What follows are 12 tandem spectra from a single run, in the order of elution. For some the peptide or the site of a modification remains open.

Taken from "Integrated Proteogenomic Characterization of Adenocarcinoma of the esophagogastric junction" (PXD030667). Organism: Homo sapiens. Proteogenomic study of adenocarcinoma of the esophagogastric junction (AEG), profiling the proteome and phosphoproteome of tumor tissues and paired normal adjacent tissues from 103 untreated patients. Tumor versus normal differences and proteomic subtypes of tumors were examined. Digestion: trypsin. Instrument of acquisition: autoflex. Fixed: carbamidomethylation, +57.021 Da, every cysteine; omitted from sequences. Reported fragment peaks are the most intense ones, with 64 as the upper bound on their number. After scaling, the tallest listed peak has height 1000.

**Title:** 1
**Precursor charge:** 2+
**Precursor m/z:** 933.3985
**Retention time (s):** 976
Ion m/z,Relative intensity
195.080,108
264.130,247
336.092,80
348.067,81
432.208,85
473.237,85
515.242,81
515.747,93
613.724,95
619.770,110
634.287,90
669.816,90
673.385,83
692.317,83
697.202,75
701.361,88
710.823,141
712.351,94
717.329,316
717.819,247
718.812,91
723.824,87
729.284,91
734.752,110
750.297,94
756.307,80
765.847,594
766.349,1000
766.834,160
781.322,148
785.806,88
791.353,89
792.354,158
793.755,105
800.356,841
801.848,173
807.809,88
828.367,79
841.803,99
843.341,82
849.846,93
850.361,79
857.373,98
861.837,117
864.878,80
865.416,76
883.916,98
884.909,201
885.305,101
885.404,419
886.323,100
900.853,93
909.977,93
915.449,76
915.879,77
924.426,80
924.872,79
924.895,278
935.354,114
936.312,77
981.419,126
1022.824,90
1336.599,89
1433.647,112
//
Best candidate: APS(ph)PPPTASNSSNSQSEK
Conf.: very likely
Formula: C72H117N22O34P
Precursor neutral mass: 1864.782 Da
Order not fixed by the main ion series: A1-S3, P6-S12, N13-K18
Peak labels:
mz,ion
336.09,b3
473.24,y4-H2O
692.32,y6
701.36,b8-H3PO4
717.33,y14^2
765.85,y15^2
766.35,y15^2 isotope
781.32,b8-H2O
800.36,y16-H3PO4^2
924.90,precursor-NH3^2
1336.60,y13
1433.65,y14

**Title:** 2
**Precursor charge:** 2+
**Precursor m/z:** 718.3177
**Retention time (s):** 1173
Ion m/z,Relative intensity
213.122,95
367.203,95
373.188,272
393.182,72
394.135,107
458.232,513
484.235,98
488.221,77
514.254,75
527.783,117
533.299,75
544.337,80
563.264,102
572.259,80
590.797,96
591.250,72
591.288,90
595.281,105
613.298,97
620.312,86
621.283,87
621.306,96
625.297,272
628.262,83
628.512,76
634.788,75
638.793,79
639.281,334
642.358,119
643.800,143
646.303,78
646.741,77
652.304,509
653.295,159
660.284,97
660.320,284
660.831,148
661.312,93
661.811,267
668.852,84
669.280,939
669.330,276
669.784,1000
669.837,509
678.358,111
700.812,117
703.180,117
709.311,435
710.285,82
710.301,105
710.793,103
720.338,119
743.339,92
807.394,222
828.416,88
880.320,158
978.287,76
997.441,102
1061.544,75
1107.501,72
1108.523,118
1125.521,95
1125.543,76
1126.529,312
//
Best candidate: GTPM(ox)KPNTQAT(ph)PP
Conf.: likely
Lower-ranked matches: GTPM(ox)KPNT(ph)QATPP [long shot]
Same sequence; the site is what is uncertain.
Precursor neutral mass: 1434.621 Da
Peak labels (top candidate):
mz,ion
213.12,y2
367.20,y4-H3PO4
394.14,y3
563.26,b11-H3PO4^2
639.28,y11^2
669.33,precursor-H3PO4^2
678.36,b7-CH4SO
709.31,precursor-H2O^2
807.39,y8-H3PO4
1125.54,b11-H3PO4

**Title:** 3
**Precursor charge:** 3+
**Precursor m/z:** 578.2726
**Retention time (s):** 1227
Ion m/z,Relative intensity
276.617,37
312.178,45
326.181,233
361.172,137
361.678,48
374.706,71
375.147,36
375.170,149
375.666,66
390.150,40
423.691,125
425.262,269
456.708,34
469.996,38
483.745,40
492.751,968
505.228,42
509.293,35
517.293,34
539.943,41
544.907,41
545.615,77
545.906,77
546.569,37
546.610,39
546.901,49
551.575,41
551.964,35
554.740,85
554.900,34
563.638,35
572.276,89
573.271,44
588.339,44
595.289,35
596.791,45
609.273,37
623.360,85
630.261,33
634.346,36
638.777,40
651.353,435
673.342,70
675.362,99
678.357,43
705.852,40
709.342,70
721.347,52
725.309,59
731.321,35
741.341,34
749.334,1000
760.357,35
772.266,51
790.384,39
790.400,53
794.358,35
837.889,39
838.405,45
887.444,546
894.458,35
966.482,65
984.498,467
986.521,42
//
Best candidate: RKAS(ph)PEPPDSAEGALK
Conf.: very likely
Formula: C70H118N21O28P
Precursor neutral mass: 1731.796 Da
Order not fixed by the main ion series: R1-E6, E12-K16
Peak labels:
mz,ion
326.18,b6-H3PO4^2
374.71,b7-H3PO4^2
375.17,b6^2
423.69,b7^2
425.26,b4-H3PO4
483.75,y10-H2O^2
492.75,y10^2
505.23,b4-H2O
517.29,y5
545.62,precursor-H3PO4^3
572.28,precursor-H2O^3
588.34,y6
596.79,y12-H2O^2
651.35,b6-H3PO4
675.36,y7
731.32,b6-H2O
749.33,b6
790.40,y8
887.44,y9
966.48,y10-H2O
984.50,y10

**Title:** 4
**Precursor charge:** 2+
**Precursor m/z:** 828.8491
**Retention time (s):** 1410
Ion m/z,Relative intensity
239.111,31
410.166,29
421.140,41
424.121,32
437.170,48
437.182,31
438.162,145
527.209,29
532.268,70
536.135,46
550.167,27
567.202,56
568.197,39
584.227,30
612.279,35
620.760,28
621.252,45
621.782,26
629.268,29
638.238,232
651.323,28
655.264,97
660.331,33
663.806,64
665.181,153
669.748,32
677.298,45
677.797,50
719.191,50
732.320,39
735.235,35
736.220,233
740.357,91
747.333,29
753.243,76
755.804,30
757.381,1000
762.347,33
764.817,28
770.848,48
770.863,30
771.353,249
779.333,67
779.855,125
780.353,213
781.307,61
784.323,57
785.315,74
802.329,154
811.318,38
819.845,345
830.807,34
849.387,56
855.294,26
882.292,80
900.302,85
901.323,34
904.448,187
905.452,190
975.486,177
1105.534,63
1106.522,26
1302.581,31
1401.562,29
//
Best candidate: QQS(ph)EEAFPQEQQK
Conf.: near certain
Formula: C66H102N19O29P
Precursor neutral mass: 1655.684 Da
Order not fixed by the main ion series: Q2-S3, E10-K13
Peak labels:
mz,ion
239.11,b2-H2O
424.12,b3
532.27,y4
536.14,b4-NH3
584.23,b5-H3PO4
655.26,b6-H3PO4
660.33,y5
665.18,b5-NH3
735.24,b6-H2O
736.22,b6-NH3
740.36,y6-NH3
753.24,b6
755.80,y12-H2O^2
757.38,y6
764.82,y12^2
779.86,precursor-H3PO4^2
780.35,precursor-H3PO4^2 isotope
802.33,b7-H3PO4
819.85,precursor-H2O^2
882.29,b7-H2O
900.30,b7
904.45,y7
905.45,y7 isotope
975.49,y8
1302.58,y11-H3PO4

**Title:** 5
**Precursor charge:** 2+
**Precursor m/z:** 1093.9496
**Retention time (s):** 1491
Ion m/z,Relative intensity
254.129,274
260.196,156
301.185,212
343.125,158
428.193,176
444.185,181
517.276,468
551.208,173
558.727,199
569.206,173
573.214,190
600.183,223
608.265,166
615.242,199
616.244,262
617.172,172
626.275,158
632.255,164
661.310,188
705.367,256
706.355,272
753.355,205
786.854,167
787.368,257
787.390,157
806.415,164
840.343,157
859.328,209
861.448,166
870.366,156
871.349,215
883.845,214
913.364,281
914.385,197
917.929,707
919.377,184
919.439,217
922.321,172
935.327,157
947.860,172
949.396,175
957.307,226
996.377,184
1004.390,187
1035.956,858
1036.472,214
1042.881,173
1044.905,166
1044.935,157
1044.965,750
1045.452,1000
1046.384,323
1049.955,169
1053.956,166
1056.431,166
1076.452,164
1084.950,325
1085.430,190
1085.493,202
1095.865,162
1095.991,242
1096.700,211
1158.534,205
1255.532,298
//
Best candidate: S(ph)SGESSPSEHSSSGVSTPCLK
Conf.: toss-up
Lower-ranked matches: SSGESS(ph)PSEHSSSGVSTPCLK [long shot]; SSGESSPSEHS(ph)SSGVSTPCLK [long shot]
Same sequence; the site is what is uncertain.
Precursor neutral mass: 2185.885 Da
Peak labels (top candidate):
mz,ion
260.20,y2
343.13,b4-H3PO4
517.28,y4
705.37,y6
786.85,y15^2
787.39,y7-NH3
861.45,y8
1044.97,precursor-H3PO4^2
1084.95,precursor-H2O^2
1085.43,precursor-NH3^2

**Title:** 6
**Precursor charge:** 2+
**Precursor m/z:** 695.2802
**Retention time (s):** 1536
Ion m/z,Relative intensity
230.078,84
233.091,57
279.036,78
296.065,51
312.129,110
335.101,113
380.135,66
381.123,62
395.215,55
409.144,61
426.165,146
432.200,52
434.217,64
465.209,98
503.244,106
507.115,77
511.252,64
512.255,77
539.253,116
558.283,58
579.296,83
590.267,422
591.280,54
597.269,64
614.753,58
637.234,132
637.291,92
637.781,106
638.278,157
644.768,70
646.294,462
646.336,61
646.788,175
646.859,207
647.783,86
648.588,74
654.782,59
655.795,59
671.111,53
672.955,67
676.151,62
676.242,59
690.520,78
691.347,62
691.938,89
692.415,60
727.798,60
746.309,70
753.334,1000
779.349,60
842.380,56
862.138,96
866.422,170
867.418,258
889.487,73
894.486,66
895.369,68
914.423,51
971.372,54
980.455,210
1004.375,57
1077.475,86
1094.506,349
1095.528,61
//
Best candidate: S(ph)QNNIYSACPR
Conf.: near certain
Formula: C53H85N18O22PS
Precursor neutral mass: 1388.546 Da
Order not fixed by the main ion series: S1-Q2, C9-R11
Peak labels:
mz,ion
279.04,b2-NH3
296.07,b2
312.13,b3-H3PO4
426.17,b4-H3PO4
432.20,y3
503.24,y4
507.12,b4-NH3
539.25,b5-H3PO4
590.27,y5
637.23,b5
646.29,precursor-H3PO4^2
753.33,y6
866.42,y7
980.46,y8
1077.48,y9-NH3
1094.51,y9

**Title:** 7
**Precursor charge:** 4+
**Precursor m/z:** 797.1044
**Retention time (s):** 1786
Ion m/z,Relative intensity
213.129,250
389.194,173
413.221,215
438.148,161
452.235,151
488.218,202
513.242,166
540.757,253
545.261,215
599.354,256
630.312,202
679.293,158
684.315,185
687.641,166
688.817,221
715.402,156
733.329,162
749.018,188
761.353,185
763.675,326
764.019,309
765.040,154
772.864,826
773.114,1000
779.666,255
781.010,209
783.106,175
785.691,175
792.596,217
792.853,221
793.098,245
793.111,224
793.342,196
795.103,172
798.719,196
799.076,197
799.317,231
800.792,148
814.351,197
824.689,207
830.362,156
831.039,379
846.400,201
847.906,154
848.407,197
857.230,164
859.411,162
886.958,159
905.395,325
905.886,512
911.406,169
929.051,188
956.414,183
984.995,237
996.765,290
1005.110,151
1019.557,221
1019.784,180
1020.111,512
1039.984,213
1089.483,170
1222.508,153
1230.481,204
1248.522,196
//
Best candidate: KAEESMGIGSEEKPGTGRDEAEMS(ph)PVVER
Conf.: very likely
Formula: C126H210N37O53PS2
Precursor neutral mass: 3184.388 Da
Order not fixed by the main ion series: A2-S5, M6-G7, G9-E12, P14-E22, M23-S24, P25-R29
Peak labels:
mz,ion
545.26,b5
599.35,y5
688.82,b13^2
733.33,b7
763.68,b22^3
792.60,precursor-H2O^4
792.85,precursor-NH3^4
793.10,precursor-NH3^4 isotope
793.11,precursor-NH3^4 isotope
793.34,precursor-NH3^4 2nd isotope
846.40,b8
905.40,y16^2
985.00,y18-H3PO4^2
1019.78,y28^3
1020.11,y28^3 isotope
1089.48,y19-H2O^2
1248.52,b12

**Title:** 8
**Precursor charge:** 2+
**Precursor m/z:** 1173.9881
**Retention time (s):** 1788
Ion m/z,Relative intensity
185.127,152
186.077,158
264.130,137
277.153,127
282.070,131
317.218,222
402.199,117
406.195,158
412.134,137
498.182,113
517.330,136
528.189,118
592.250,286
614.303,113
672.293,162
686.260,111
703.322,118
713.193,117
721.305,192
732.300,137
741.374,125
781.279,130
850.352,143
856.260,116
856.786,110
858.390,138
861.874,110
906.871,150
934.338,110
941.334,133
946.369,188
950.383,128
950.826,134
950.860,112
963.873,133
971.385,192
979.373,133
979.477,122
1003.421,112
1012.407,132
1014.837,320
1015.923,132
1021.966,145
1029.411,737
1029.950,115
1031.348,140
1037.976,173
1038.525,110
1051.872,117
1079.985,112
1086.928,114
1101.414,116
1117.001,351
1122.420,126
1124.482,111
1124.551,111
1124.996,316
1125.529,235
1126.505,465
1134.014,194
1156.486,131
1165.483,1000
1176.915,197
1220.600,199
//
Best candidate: EYIEHCNT(ph)PTTDSDSSIAVK
Conf.: very likely
Formula: C94H148N25O41PS
Precursor neutral mass: 2345.962 Da
Order not fixed by the main ion series: E1-I3, C6-N7, P9-S15, S16-I17, A18-K20
Peak labels:
mz,ion
317.22,y3
406.20,b3
412.13,int(HCN)
517.33,y5
672.29,b5
906.87,y16^2
946.37,b7
950.83,b16-NH3^2
971.39,y17^2
1029.41,b8-H3PO4
1125.00,precursor-H3PO4^2
1165.48,precursor-NH3^2
1220.60,y12

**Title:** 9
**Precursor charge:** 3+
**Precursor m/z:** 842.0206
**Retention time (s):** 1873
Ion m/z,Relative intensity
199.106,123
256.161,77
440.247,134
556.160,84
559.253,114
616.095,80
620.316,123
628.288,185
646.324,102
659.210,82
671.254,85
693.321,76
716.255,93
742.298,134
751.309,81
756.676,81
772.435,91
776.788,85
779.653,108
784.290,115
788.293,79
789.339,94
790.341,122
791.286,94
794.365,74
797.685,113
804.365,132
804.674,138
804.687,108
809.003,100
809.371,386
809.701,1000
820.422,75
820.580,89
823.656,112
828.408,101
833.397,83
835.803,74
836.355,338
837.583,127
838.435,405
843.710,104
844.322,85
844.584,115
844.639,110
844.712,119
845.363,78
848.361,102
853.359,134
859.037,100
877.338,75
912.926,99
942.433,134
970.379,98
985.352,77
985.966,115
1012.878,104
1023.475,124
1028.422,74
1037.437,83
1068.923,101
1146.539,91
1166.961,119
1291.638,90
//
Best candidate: S(ph)ASTESGFHNHTDTAEGDVIAAAR
Conf.: toss-up
Lower-ranked matches: SAS(ph)TESGFHNHTDTAEGDVIAAAR [long shot]; SAST(ph)ESGFHNHTDTAEGDVIAAAR [long shot]
Same sequence; the site is what is uncertain.
Precursor neutral mass: 2523.040 Da
Peak labels (top candidate):
mz,ion
556.16,b5
772.44,y8
776.79,b14^2
809.37,precursor-H3PO4^3
809.70,precursor-H3PO4^3 isotope
836.36,precursor-NH3^3
912.93,y17^2
1068.92,b20^2
1166.96,b23-NH3^2

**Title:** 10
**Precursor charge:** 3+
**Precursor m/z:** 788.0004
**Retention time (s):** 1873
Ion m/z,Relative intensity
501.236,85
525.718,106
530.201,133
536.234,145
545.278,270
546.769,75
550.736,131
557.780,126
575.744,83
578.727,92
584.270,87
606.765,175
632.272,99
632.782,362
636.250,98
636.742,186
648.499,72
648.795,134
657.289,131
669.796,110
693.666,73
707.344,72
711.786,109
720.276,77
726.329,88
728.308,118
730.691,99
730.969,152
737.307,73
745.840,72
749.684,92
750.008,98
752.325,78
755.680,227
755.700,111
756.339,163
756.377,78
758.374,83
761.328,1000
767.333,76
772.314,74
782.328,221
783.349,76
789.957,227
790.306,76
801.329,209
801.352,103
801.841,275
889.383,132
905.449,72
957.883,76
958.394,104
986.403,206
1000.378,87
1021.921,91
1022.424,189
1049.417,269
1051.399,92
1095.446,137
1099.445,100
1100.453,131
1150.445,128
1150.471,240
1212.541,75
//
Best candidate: ATFAGGS(ph)RDGVITCQPGDSEEK
Conf.: very likely
Formula: C93H149N28O40PS
Precursor neutral mass: 2360.979 Da
Order not fixed by the main ion series: A1-T2, G6-G10, P16-K22
Peak labels:
mz,ion
501.24,b11-H3PO4^2
557.78,b12-H3PO4^2
575.74,y10^2
606.77,b12^2
632.27,y11^2
648.80,b13-NH3^2
657.29,b13^2
728.31,b14-H2O^2
737.31,b14^2
761.33,y7
782.33,precursor-NH3^3
801.35,b15^2
889.38,y8
957.88,y17^2
986.40,y18^2
1000.38,b10
1021.92,y19^2
1022.42,y19^2 isotope
1049.42,y9
1095.45,y20^2
1099.45,b11
1100.45,b11 isotope
1150.47,y10
1212.54,b12

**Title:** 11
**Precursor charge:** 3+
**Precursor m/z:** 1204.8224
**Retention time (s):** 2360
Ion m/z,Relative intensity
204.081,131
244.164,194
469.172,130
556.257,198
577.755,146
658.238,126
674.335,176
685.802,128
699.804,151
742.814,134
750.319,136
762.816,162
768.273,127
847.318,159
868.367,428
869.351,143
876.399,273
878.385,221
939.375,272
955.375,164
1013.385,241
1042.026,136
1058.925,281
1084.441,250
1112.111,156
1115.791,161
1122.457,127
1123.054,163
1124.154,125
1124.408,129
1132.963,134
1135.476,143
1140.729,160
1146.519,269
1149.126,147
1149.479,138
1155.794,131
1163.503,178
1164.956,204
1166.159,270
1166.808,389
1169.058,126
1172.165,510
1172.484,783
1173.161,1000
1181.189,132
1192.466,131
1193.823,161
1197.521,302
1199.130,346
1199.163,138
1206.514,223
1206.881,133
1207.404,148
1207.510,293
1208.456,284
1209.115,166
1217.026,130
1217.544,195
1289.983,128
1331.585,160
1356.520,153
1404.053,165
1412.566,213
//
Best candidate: NQHCTNISELSNTS(ph)ENDEQNAEDLDDSDLPK
Conf.: toss-up
Lower-ranked matches: NQHCTNISELSNT(ph)SENDEQNAEDLDDSDLPK [long shot]; NQHCTNISELS(ph)NTSENDEQNAEDLDDSDLPK [long shot]
Same sequence; the site is what is uncertain.
Precursor neutral mass: 3611.445 Da
Peak labels (top candidate):
mz,ion
244.16,y2
674.34,y6
699.80,b12^2
750.32,b13^2
868.37,b7
955.38,b16^2
1058.93,y19-H3PO4^2
1084.44,b9
1146.52,y10
1149.48,b20-H3PO4^2
1164.96,y20^2
1166.81,y30^3
1172.17,precursor-H3PO4^3
1197.52,b10
1199.16,precursor-NH3^3
1208.46,y21^2
1217.54,y11
1289.98,b22-NH3^2
1331.59,y12
1404.05,b24-NH3^2
1412.57,b24^2

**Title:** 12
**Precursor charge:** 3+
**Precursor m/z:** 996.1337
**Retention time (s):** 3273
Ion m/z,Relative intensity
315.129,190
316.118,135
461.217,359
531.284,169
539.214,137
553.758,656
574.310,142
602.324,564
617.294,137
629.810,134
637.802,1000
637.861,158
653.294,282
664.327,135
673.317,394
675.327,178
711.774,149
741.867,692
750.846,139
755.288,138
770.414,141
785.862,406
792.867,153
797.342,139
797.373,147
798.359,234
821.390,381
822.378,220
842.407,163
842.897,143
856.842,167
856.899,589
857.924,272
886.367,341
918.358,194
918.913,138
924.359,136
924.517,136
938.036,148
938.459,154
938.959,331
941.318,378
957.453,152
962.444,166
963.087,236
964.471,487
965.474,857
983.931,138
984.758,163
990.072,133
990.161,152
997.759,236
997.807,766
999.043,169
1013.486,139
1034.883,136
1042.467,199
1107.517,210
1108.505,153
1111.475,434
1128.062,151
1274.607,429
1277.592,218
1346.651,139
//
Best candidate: ADQPPS(ph)PLPQPPPPAAAPAPGFACLPCGK
Conf.: very likely
Formula: C131H201N34O40PS2
Precursor neutral mass: 2985.379 Da
Order not fixed by the main ion series: A1-Q3, P4-L8, P9-Q10, P11-A16, P18-A19, P20-C24, P26-K29
Peak labels:
mz,ion
315.13,b3
461.22,y4
553.76,y10^2
574.31,y5
637.80,y12^2
673.32,y13^2
886.37,b8
938.46,y19^2
938.96,y19^2 isotope
1013.49,b10-H3PO4
1111.48,b10
1274.61,y12